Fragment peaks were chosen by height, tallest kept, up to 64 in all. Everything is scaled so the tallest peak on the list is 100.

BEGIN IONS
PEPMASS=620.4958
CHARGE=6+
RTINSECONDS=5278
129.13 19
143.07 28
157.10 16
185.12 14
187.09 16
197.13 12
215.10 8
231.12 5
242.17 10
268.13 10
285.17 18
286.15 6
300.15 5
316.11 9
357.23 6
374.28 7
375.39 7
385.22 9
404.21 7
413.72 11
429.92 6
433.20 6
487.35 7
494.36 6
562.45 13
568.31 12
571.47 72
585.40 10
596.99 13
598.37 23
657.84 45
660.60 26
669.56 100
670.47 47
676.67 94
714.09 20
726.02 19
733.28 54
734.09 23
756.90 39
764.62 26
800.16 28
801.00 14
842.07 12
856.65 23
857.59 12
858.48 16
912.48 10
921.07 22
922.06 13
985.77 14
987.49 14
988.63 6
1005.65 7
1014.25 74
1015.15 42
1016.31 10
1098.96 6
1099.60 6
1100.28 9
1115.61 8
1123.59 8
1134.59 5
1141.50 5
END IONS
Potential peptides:
- QRPQWKDSDPVLAGIGEEIAHFQKELEELKAR: 99%
Elemental formula: C165H261N47O51; Monoisotopic mass: 3716.9275 Da; Precursor mass error: +1.0 ppm; Bonds covered: 16 of 31; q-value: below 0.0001; Taxon: Mus musculus; Observed mass: 3716.931 Da; Residues the ladder does not order: Q1-R2, P3-D9, P10-V11, G14-I15, H21-Q23, L26-E28, K30-R32
Ion assignments:
143.07	b2(2+)
157.10	y1-H2O
268.13	b2-NH3
285.17	b2
357.23	y3-NH3
374.28	y3
429.92	y7(2+)
487.35	y4
494.36	y8(2+)
571.47	b9(2+)
598.37	y5-H2O
657.84	y16(3+)
669.56	b11(2+)
676.67	y17(3+)
726.02	b12(2+)
733.28	y19(3+)
756.90	y20(3+)
764.62	y12(2+)
800.16	y13(2+)
856.65	y14(2+)
858.48	y7
921.07	y15(2+)
985.77	y16(2+)
987.49	y8
988.63	y8 13C
1014.25	y17(2+)
1098.96	y19(2+)
1115.61	y9
1123.59	b9-H2O
1134.59	y20(2+)
1141.50	b9

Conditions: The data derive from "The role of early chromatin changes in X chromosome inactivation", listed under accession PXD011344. The biological material was derived from Mus musculus. The enzyme used for digestion was trypsin. Instrument = Orbitrap Fusion; fragmentation = HCD. Expect fragment mass errors of up to 0.5 m/z.